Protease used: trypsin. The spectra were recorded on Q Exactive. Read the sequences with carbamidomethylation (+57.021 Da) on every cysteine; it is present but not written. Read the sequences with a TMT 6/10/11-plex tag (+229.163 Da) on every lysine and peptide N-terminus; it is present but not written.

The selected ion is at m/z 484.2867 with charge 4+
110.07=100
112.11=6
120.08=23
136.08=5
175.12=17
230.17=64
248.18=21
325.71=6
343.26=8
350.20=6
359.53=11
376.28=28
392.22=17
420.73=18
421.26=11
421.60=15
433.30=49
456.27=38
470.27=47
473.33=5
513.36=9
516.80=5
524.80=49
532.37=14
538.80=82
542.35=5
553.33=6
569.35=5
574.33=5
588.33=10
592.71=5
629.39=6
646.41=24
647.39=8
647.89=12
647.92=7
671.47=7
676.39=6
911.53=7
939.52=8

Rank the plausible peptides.
NARPDGVHVINVGK
Confidence: very strong

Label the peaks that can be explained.
376.28 is y1, 433.30 is y2, 532.37 is y3, 646.41 is y4, 392.22 is b5²⁺, 420.73 is b6²⁺, 939.52 is b7, 470.27 is b7²⁺, 538.80 is b8²⁺, 359.53 is b8³⁺, 588.33 is b9²⁺, 629.39 is y4-NH3, 911.53 is a7, 110.07 is immonium H, 230.17 is tag ion